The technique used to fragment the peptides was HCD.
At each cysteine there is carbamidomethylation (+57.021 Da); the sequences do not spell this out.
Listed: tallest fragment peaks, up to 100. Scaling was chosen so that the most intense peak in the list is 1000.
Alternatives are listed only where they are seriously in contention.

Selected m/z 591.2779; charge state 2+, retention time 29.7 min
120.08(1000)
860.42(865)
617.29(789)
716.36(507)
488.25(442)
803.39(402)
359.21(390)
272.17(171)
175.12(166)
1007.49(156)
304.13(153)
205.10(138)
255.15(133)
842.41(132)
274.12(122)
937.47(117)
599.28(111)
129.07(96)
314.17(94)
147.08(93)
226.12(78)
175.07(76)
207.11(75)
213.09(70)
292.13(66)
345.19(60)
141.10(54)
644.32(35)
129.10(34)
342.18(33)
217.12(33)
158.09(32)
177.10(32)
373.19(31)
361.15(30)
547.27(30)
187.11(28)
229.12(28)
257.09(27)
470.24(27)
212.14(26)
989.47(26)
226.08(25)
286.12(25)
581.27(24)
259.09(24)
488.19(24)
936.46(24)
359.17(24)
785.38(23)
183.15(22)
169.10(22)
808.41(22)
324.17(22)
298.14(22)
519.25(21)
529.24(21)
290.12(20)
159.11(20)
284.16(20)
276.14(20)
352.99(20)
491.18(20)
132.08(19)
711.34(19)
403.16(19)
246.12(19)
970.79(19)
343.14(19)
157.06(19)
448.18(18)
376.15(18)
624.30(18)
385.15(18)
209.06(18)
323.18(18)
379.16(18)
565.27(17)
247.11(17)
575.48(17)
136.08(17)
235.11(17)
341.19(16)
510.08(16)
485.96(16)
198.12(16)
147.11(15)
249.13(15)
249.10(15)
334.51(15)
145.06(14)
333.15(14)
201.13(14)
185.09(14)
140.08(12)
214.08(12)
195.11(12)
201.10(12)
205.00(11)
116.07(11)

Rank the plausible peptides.
SSFGSVEESPR
Confidence: confident

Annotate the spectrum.
120.08 -> immonium F; 860.42 -> y8; 617.29 -> y5; 716.36 -> y6; 488.25 -> y4; 803.39 -> y7; 359.21 -> y3; 272.17 -> y2; 175.12 -> y1; 1007.49 -> y9; 304.13 -> b3-18; 205.10 -> internal FG; 255.15 -> y2-17; 842.41 -> y8-18; 274.12 -> internal SFG-18; 599.28 -> y5-18; 147.08 -> a2; 175.07 -> b2; 207.11 -> internal SF-28; 292.13 -> internal SFG; 342.18 -> y3-17; 158.09 -> y1-17; 177.10 -> internal FG-28; 361.15 -> b4-18; 187.11 -> internal SV; 229.12 -> internal VE; 470.24 -> y4-18; 989.47 -> y9-18; 259.09 -> internal EE; 785.38 -> y7-18; 169.10 -> internal SV-18; 159.11 -> internal SV-28; 157.06 -> b2-18; 448.18 -> b5-18; 379.16 -> b4; 235.11 -> internal SF; 341.19 -> y3-18; 145.06 -> internal GS; 201.13 -> internal VE-28; 185.09 -> internal SP

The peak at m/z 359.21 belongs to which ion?
The peak at m/z 359.21 belongs to y3, i.e. the last 3 residues (SPR), charge 1+.

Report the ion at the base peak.
Identity of m/z 120.08: immonium F - the immonium ion of phenylalanine.

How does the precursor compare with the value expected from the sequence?
Computed m/z 591.2753, giving +4.4 ppm error.

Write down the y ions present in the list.
y1, y2, y3, y4, y5, y6, y7, y8 and y9.